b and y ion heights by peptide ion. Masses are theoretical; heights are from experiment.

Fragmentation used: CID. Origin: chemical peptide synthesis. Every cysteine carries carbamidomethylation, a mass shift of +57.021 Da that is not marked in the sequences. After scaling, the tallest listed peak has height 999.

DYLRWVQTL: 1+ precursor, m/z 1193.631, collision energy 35
361.208 -> 2 y3
392.182 -> 12 b3
548.283 -> 70 b4
646.356 -> 5 y5
734.362 -> 18 b5
802.457 -> 23 y6
833.430 -> 19 b6
915.541 -> 31 y7
961.489 -> 40 b7
1062.537 -> 50 b8
1078.604 -> 999 y8

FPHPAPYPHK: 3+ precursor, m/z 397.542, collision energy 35
147.113 -> 33 y1
191.116 -> 30 y3(2+)
191.597 -> 30 b3(2+)
240.124 -> 14 b4(2+)
245.128 -> 642 b2
275.642 -> 669 b5(2+)
284.172 -> 19 y2
321.174 -> 852 y5(2+)
324.169 -> 110 b6(2+)
356.692 -> 9 y6(2+)
381.224 -> 380 y3
382.187 -> 264 b3
405.219 -> 70 y7(2+)
405.700 -> 100 b7(2+)
454.227 -> 3 b8(2+)
473.748 -> 999 y8(2+)
479.240 -> 57 b4
522.275 -> 508 y9(2+)
522.756 -> 508 b9(2+)
544.288 -> 35 y4
550.277 -> 410 b5
641.341 -> 597 y5
647.330 -> 30 b6
712.378 -> 23 y6
809.430 -> 50 y7
810.393 -> 50 b7
907.446 -> 3 b8

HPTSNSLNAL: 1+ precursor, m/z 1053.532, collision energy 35
317.182 -> 28 y3
423.199 -> 24 b4
430.266 -> 15 y4
517.298 -> 85 y5
537.242 -> 69 b5
631.341 -> 80 y6
718.373 -> 85 y7
737.358 -> 181 b7
819.421 -> 528 y8
851.401 -> 197 b8
916.473 -> 999 y9
922.438 -> 897 b9

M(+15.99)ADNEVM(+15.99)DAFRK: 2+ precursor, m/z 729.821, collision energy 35
219.080 -> 58 b2
303.214 -> 119 y2
334.107 -> 136 b3
392.195 -> 19 y6(2+)
448.150 -> 77 b4
450.282 -> 164 y3
506.250 -> 40 y8(2+)
521.319 -> 921 y4
563.271 -> 999 y9(2+)
577.192 -> 269 b5
620.785 -> 549 y10(2+)
636.346 -> 335 y5
656.768 -> 319 b11(2+)
676.261 -> 272 b6
783.382 -> 386 y6
823.296 -> 32 b7
882.450 -> 244 y7
938.323 -> 449 b8
1009.360 -> 43 b9
1011.493 -> 139 y8
1125.536 -> 639 y9
1156.429 -> 45 b10
1240.563 -> 138 y10
1311.600 -> 23 y11
1312.530 -> 174 b11

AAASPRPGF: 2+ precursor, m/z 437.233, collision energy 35
143.081 -> 155 b2
166.086 -> 11 y1
214.119 -> 119 b3
223.108 -> 6 y2
287.161 -> 80 y5(2+)
301.151 -> 433 b4
320.160 -> 138 y3
326.182 -> 14 b7(2+)
330.677 -> 14 y6(2+)
354.693 -> 24 b8(2+)
366.195 -> 297 y7(2+)
398.203 -> 14 b5
401.714 -> 31 y8(2+)
476.262 -> 14 y4
554.305 -> 131 b6
573.314 -> 999 y5
651.357 -> 1 b7
660.346 -> 325 y6
708.379 -> 11 b8
731.383 -> 539 y7
802.421 -> 3 y8

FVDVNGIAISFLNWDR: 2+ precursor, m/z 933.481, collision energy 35
290.146 -> 21 y2
362.171 -> 58 b3
461.239 -> 37 b4
476.225 -> 76 y3
561.291 -> 1 y9(2+)
575.282 -> 42 b5
590.268 -> 276 y4
632.304 -> 27 b6
646.343 -> 34 y11(2+)
703.352 -> 200 y5
703.365 -> 200 y12(2+)
745.388 -> 174 b7
752.899 -> 27 y13(2+)
810.412 -> 16 y14(2+)
816.425 -> 134 b8
850.421 -> 261 y6
859.947 -> 8 y15(2+)
937.453 -> 57 y7
1016.541 -> 89 b10
1050.537 -> 413 y8
1121.574 -> 999 y9
1163.609 -> 50 b11
1234.658 -> 86 y10
1276.694 -> 120 b12
1291.679 -> 232 y11
1390.737 -> 41 b13
1405.722 -> 255 y12
1504.791 -> 28 y13
1576.816 -> 36 b14
1619.818 -> 44 y14
1691.843 -> 36 b15
1718.886 -> 1 y15

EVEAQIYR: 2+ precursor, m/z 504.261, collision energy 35
175.119 -> 121 y1
229.118 -> 66 b2
290.166 -> 7 y4(2+)
325.685 -> 11 y5(2+)
338.182 -> 999 y2
358.161 -> 26 b3
390.206 -> 143 y6(2+)
429.198 -> 25 b4
451.266 -> 666 y3
557.257 -> 17 b5
579.325 -> 468 y4
650.362 -> 256 y5
670.341 -> 46 b6
779.405 -> 262 y6
833.404 -> 25 b7
878.473 -> 5 y7

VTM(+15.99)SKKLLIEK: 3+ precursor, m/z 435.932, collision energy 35
138.581 -> 1 y2(2+)
147.113 -> 47 y1
195.123 -> 2 y3(2+)
201.123 -> 71 b2
251.665 -> 9 y4(2+)
276.155 -> 18 y2
282.147 -> 4 b5(2+)
308.207 -> 23 y5(2+)
346.194 -> 39 b6(2+)
348.159 -> 11 b3
372.255 -> 56 y6(2+)
389.239 -> 108 y3
402.736 -> 116 b7(2+)
459.278 -> 50 b8(2+)
479.818 -> 74 y8(2+)
502.324 -> 99 y4
515.820 -> 19 b9(2+)
553.336 -> 315 y9(2+)
563.286 -> 20 b5
580.341 -> 110 b10(2+)
603.860 -> 999 y10(2+)
615.408 -> 81 y5
691.381 -> 19 b6
743.503 -> 17 y6
804.465 -> 4 b7
871.598 -> 2 y7
917.549 -> 2 b8
958.630 -> 7 y8
1030.633 -> 1 b9

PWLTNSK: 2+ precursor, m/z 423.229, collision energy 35
147.113 -> 10 y1
225.121 -> 1 y4(2+)
234.145 -> 16 y2
284.139 -> 439 b2
348.188 -> 20 y3
374.703 -> 17 y6(2+)
397.223 -> 75 b3
449.235 -> 171 y4
498.271 -> 14 b4
562.320 -> 999 y5
612.314 -> 11 b5
699.346 -> 13 b6
748.399 -> 310 y6

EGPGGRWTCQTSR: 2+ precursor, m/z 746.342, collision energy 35
262.151 -> 187 y2
341.146 -> 65 b4
363.199 -> 172 y3
398.167 -> 84 b5
469.711 -> 19 y7(2+)
491.257 -> 212 y4
547.762 -> 143 y8(2+)
554.268 -> 486 b6
565.246 -> 117 b10(2+)
576.272 -> 69 y9(2+)
615.770 -> 110 b11(2+)
651.288 -> 689 y5
752.336 -> 379 y6
841.395 -> 103 b8
938.415 -> 999 y7
1001.426 -> 116 b9
1094.516 -> 70 y8
1129.484 -> 122 b10
1208.559 -> 117 y10
1230.532 -> 17 b11
1317.564 -> 417 b12
1362.633 -> 39 y12

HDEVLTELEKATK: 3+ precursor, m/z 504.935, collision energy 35
147.113 -> 109 y1
224.150 -> 71 y4(2+)
241.106 -> 37 b4(2+)
248.160 -> 136 y2
253.093 -> 227 b2
319.198 -> 206 y3
345.213 -> 521 y6(2+)
348.172 -> 241 b6(2+)
382.136 -> 178 b3
409.735 -> 155 y7(2+)
412.693 -> 197 b7(2+)
447.293 -> 448 y4
460.258 -> 599 y8(2+)
469.235 -> 247 b8(2+)
481.204 -> 840 b4
516.800 -> 121 y9(2+)
533.756 -> 130 b9(2+)
566.335 -> 225 y10(2+)
576.335 -> 859 y5
594.288 -> 926 b5
597.804 -> 129 b10(2+)
630.856 -> 437 y11(2+)
633.322 -> 489 b11(2+)
683.846 -> 658 b12(2+)
688.369 -> 999 y12(2+)
689.419 -> 840 y6
695.336 -> 278 b6
818.462 -> 427 y7
824.378 -> 670 b7
919.509 -> 255 y8
937.463 -> 99 b8
1032.594 -> 26 y9
1066.505 -> 184 b9
1194.600 -> 19 b10

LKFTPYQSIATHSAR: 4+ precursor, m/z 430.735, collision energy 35
157.421 -> 6 y4(3+)
167.098 -> 3 y3(2+)
175.119 -> 4 y1
191.103 -> 2 y5(3+)
195.131 -> 4 b3(2+)
235.627 -> 6 y4(2+)
242.186 -> 58 b2
246.156 -> 4 y2
252.477 -> 8 y7(3+)
281.487 -> 52 y8(3+)
286.151 -> 10 y5(2+)
294.181 -> 27 b5(2+)
321.670 -> 88 y6(2+)
324.174 -> 47 y9(3+)
333.188 -> 12 y3
375.713 -> 255 b6(2+)
378.212 -> 61 y7(2+)
378.528 -> 44 y10(3+)
389.255 -> 41 b3
410.879 -> 227 y11(3+)
421.728 -> 999 y8(2+)
439.742 -> 63 b7(2+)
444.562 -> 33 y12(3+)
463.250 -> 2 b12(3+)
470.247 -> 10 y4
483.258 -> 21 b8(2+)
485.757 -> 416 y9(2+)
490.302 -> 64 b4
492.261 -> 7 b13(3+)
493.584 -> 78 y13(3+)
515.940 -> 12 b14(3+)
536.283 -> 30 y14(3+)
539.800 -> 24 b9(2+)
567.289 -> 61 y10(2+)
571.295 -> 13 y5
575.319 -> 2 b10(2+)
587.355 -> 24 b5
615.815 -> 46 y11(2+)
625.843 -> 1 b11(2+)
642.332 -> 11 y6
666.339 -> 8 y12(2+)
694.372 -> 1 b12(2+)
750.419 -> 25 b6
755.416 -> 2 y7
842.448 -> 1 y8
878.477 -> 6 b7
965.509 -> 1 b8

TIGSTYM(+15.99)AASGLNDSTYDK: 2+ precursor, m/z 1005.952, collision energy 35
359.193 -> 6 b4
425.203 -> 65 y3
460.240 -> 8 b5
526.251 -> 58 y4
550.249 -> 3 y10(2+)
613.283 -> 172 y5
621.286 -> 5 y12(2+)
623.304 -> 26 b6
694.804 -> 22 y13(2+)
728.310 -> 142 y6
770.339 -> 32 b7
776.335 -> 41 y14(2+)
826.859 -> 21 y15(2+)
841.376 -> 61 b8
842.353 -> 426 y7
870.375 -> 44 y16(2+)
898.886 -> 492 y17(2+)
912.413 -> 85 b9
955.428 -> 199 y18(2+)
955.437 -> 199 y8
999.445 -> 1 b10
1012.458 -> 384 y9
1056.467 -> 17 b11
1099.490 -> 999 y10
1169.551 -> 85 b12
1170.527 -> 552 y11
1241.564 -> 513 y12
1283.594 -> 54 b13
1388.600 -> 358 y13
1398.621 -> 98 b14
1485.653 -> 33 b15
1551.663 -> 205 y14
1586.700 -> 30 b16
1652.711 -> 82 y15
1739.743 -> 13 y16
1749.764 -> 28 b17
1796.764 -> 77 y17
1864.791 -> 57 b18
1909.848 -> 1 y18

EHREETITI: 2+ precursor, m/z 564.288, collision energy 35
233.150 -> 352 y2
267.109 -> 16 b2
341.151 -> 2 b5(2+)
346.234 -> 15 y3
391.675 -> 21 b6(2+)
423.210 -> 10 b3
431.237 -> 17 y7(2+)
447.281 -> 16 y4
448.217 -> 228 b7(2+)
498.741 -> 999 b8(2+)
552.253 -> 13 b4
576.324 -> 2 y5
681.295 -> 45 b5
705.367 -> 5 y6
782.343 -> 42 b6
861.468 -> 50 y7
895.427 -> 381 b7
996.474 -> 21 b8
998.527 -> 1 y8